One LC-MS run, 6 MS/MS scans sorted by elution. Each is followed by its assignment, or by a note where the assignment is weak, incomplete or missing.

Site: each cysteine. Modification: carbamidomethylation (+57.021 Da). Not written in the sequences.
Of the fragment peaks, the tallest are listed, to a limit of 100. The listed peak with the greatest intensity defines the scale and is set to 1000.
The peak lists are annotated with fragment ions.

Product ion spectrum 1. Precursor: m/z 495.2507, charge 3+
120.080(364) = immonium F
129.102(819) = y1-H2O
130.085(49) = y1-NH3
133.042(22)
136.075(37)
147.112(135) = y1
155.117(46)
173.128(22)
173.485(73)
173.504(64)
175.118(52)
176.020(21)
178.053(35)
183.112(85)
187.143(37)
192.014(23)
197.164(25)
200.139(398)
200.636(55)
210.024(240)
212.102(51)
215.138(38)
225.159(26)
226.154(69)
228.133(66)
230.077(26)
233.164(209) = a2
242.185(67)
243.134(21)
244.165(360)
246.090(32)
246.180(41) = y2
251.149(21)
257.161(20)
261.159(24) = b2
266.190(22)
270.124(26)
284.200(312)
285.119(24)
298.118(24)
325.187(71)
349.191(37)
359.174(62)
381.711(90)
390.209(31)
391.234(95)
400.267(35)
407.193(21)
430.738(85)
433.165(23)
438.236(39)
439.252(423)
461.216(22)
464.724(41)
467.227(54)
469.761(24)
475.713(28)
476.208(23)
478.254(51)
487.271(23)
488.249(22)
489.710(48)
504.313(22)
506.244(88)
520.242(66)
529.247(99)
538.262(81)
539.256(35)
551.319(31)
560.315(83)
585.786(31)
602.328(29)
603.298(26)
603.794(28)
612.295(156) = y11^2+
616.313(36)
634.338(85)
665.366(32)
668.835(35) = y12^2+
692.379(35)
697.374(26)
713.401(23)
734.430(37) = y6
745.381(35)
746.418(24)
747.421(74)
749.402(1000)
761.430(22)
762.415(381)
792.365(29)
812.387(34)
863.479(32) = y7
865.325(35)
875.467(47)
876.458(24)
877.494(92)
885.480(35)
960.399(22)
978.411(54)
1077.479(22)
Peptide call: FLGGDMEHTHLVK (prob. 90%)
Bond coverage: 6 of 12
Measured neutral mass: 1482.730 Da

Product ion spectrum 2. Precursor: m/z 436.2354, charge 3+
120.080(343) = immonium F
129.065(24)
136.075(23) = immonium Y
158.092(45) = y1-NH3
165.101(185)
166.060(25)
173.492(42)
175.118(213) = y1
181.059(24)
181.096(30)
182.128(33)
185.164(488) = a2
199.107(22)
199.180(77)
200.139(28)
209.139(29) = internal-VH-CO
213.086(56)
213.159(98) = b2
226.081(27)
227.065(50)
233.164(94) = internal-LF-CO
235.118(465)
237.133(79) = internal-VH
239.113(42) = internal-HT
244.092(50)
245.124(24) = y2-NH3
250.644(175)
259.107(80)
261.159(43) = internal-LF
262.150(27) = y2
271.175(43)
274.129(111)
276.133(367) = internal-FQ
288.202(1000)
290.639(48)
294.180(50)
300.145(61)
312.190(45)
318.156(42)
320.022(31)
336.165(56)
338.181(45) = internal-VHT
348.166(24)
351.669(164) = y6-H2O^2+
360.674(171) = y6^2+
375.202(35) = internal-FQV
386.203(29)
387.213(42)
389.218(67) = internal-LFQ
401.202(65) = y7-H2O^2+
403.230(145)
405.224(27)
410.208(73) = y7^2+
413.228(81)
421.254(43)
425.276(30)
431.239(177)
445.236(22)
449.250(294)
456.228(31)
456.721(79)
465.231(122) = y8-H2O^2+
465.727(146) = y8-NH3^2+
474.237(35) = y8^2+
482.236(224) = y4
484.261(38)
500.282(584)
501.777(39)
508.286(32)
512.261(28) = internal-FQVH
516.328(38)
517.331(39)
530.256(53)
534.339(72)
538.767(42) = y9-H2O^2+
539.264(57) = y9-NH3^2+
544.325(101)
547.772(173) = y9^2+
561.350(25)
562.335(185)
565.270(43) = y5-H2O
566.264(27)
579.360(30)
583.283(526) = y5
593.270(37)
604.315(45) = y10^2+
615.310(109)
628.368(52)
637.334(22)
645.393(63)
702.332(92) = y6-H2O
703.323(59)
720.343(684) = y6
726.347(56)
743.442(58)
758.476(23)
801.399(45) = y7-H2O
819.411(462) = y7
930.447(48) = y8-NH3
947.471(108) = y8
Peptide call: VLFQVHTGYSR (prob. 99%)
Bond coverage: 9 of 10
Measured neutral mass: 1305.684 Da
Probable co-eluting peptide: HPTLLQDPDLR [z=3] - b2 235.118, y2 288.202, b3 336.165, y3 403.230, b4 449.250, y4 500.282, b5 562.335, y5 615.310

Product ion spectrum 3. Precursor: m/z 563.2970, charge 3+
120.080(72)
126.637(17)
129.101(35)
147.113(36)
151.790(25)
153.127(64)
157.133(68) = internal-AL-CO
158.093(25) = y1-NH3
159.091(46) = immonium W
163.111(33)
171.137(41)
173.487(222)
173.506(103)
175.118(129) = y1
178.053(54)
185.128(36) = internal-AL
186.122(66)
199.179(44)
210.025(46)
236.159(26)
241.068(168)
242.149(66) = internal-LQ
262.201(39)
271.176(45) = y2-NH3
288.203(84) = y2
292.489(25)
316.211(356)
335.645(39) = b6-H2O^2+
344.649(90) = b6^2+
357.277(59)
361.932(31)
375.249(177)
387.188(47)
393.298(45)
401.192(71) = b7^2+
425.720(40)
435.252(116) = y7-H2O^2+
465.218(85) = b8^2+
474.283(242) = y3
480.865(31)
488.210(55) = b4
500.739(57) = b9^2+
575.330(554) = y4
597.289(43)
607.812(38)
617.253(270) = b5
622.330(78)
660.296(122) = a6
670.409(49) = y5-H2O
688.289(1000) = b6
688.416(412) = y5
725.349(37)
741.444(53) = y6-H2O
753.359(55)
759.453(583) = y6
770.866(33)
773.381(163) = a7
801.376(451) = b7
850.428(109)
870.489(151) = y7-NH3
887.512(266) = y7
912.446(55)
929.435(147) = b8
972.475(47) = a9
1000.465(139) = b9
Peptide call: SRDEEALQALTWLR (prob. 99%)
Bond coverage: 10 of 13
Measured neutral mass: 1686.869 Da

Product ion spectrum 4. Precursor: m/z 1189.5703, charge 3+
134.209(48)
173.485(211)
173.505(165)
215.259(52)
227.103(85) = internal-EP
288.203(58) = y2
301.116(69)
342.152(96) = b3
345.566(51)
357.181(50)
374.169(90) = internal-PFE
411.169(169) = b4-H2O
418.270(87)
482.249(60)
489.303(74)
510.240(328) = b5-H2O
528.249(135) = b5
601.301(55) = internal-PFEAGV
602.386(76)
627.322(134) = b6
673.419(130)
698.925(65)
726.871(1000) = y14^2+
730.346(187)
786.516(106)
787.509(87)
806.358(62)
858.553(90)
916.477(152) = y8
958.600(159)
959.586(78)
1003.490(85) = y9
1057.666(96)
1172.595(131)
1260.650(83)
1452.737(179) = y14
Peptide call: (pyro)-QVMSVVQDEESGLPFEAGVEPPSPASPDSVTELR (prob. 60%)
Measured neutral mass: 3565.689 Da

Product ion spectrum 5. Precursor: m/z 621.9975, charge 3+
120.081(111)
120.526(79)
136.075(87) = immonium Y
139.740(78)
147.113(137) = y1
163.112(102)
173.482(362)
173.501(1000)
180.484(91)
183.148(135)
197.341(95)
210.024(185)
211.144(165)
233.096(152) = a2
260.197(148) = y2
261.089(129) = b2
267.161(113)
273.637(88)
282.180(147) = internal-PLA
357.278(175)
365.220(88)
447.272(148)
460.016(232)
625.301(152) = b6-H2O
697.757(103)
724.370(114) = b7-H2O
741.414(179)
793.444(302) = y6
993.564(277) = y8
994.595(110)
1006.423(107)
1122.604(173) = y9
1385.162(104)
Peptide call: MEPLATVESLEQYLLK (prob. 90%)
Bond coverage: 6 of 15
Measured neutral mass: 1862.971 Da

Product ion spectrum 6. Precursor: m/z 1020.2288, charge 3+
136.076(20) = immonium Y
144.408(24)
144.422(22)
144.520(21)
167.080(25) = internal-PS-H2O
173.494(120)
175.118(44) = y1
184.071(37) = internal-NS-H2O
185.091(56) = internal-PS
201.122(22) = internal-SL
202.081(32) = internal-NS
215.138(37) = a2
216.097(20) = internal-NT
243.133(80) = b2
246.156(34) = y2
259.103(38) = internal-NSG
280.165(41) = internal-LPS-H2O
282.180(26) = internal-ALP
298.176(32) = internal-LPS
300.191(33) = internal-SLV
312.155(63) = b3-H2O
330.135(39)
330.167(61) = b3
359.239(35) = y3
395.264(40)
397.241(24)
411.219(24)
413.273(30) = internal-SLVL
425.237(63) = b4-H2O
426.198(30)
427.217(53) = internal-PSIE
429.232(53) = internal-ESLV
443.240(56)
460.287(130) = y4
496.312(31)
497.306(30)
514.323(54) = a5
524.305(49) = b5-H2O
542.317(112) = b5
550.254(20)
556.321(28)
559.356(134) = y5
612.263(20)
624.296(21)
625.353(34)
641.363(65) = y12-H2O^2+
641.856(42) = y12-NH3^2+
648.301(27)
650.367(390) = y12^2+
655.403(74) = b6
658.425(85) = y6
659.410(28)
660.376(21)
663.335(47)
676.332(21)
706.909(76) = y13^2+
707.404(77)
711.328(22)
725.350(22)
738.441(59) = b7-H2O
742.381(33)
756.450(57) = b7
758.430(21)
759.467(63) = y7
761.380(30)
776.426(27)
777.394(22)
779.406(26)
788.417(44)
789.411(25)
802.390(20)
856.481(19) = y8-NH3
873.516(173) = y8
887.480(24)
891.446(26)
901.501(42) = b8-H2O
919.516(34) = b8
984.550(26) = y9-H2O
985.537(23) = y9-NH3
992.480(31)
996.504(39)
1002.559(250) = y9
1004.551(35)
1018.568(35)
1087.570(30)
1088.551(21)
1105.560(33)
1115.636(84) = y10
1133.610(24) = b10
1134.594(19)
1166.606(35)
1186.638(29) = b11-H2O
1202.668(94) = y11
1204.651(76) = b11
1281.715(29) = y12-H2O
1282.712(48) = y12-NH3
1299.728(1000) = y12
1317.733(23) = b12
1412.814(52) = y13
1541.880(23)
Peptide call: LESLVLTYVDAINSGALPSIENTVVTLAR (prob. 99%)
Bond coverage: 22 of 28
Measured neutral mass: 3057.665 Da

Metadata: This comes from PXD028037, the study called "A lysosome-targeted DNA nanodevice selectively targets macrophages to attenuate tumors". Organism(s): Mus musculus. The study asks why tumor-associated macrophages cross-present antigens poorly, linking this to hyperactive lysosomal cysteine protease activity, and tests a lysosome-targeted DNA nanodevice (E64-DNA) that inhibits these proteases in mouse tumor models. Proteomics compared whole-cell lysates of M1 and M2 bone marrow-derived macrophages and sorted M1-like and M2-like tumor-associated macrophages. Enzyme: trypsin. Fragment spectra were generated by HCD and measured on Orbitrap Fusion Lumos.